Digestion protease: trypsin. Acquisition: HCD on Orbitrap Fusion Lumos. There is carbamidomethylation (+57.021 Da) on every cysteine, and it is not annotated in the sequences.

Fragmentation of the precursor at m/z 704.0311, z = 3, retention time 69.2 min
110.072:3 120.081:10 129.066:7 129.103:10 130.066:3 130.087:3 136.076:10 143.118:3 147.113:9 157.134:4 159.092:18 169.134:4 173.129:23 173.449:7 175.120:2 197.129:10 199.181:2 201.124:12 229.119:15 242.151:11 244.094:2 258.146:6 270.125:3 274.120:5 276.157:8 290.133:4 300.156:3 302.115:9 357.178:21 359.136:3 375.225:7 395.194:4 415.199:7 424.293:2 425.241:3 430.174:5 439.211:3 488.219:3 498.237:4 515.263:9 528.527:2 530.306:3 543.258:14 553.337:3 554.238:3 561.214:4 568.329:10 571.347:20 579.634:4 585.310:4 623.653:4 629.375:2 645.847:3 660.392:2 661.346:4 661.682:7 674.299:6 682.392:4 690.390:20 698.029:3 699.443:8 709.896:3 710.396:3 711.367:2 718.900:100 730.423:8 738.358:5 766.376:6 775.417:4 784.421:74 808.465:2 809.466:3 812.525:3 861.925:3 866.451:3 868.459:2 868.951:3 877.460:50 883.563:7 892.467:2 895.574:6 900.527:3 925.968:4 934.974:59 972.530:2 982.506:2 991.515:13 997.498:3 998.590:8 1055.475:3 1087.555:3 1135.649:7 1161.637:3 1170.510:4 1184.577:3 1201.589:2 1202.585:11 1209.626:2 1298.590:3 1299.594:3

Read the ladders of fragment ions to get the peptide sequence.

The 3+ precursor ion, m/z 704.0311, has neutral mass 2109.071 Da.

Start at 19.018 (water plus a proton) and follow the y series from the C-terminus:
y1 147.113: +128.095 = K
y2 276.157: +129.044 = E
y3 375.225: +99.068 = V
y5 571.347: +196.122 = possibly P + V
y6 699.443: +128.096 = K
y7 812.525: +113.082 = L/I
y8 883.563: +71.038 = A
y9 998.590: +115.027 = D
y10 1135.649: +137.059 = H
MH+ minus the last y ion: 974.43 = a stretch that the mass alone does not identify

Here is the b series, read from the N-terminus and starting from a proton (1.007):
b? 129.066: +128.059 = possibly Q, or A + G
b? 242.151: +113.085 = L/I
b? 357.178: +115.027 = D
b? 543.258: +186.080 = W
b? 674.299: +131.041 = M

Given the precursor mass, the b ion at 674.299 and the y ion at 1135.649 break bonds that are 301.14 apart: a stretch that the mass alone does not identify

Reading, N- to C-terminus: [128.059]LDWM[301.14]HDALK[196.122]VEK (unresolved stretches are given as masses). Mass does not tell L from I, so L stands for either.

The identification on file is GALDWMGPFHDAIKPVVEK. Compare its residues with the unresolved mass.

The gap of 128.059 is GA, calculated 128.059.
The gap of 301.14 is GPF, calculated 301.143.
The gap of 196.122 is PV, calculated 196.121.
The peptide's calculated mass is 2109.072 Da.

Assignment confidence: 99%
Explained peaks: 110.072 immonium H, 120.081 immonium F, 129.066 b2, 129.103 y1-H2O, 130.087 y1-NH3, 147.113 y1, 159.092 immonium W, 169.134 internal PV-CO, 197.129 internal PV, 201.124 internal LD-CO, 229.119 internal LD, 242.151 b3, 258.146 y2-H2O, 274.120 internal DW-CO, 276.157 y2, 300.156 internal ALD, 302.115 internal DW, 357.178 b4, 375.225 y3, 415.199 internal LDW, 424.293 internal KPVV, 425.241 internal PVVE, 439.211 internal GPFH, 515.263 a5, 543.258 b5, 553.337 y5-H2O, 568.329 y10++, 571.347 y5, 623.653 y16+++, 661.346 y17+++, 661.682 y17+++ isotope, 674.299 b6, 690.390 y12++, 698.029 precursor-H2O+++, 699.443 y6, 709.896 y13-H2O++, 710.396 y13-H2O++ isotope, 718.900 y13++, 775.417 y14-H2O++, 784.421 y14++, 812.525 y7, 868.459 y15-H2O++, 868.951 y15-NH3++, 877.460 y15++, 883.563 y8, 925.968 y16-H2O++, 934.974 y16++, 991.515 y17++, 998.590 y9, 1135.649 y10